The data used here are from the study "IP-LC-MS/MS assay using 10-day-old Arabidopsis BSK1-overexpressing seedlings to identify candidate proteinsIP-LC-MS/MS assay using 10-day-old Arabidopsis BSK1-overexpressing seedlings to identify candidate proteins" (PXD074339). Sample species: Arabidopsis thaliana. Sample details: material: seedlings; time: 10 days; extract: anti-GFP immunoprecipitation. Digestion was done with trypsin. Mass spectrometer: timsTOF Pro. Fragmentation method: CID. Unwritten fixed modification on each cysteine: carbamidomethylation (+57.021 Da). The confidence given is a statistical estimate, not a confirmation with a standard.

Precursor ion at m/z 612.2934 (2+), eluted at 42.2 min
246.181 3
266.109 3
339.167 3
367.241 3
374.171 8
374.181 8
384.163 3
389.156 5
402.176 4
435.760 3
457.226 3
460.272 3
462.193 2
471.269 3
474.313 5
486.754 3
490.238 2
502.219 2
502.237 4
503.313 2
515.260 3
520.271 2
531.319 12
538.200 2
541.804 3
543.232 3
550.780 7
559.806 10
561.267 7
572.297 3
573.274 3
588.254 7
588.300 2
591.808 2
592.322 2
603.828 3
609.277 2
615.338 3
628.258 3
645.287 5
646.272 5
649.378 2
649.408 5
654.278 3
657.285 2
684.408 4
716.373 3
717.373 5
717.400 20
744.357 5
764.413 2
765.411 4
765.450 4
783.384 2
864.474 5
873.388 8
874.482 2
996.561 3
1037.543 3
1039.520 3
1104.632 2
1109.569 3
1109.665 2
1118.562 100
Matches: no confident match
Neutral mass: 1222.572 Da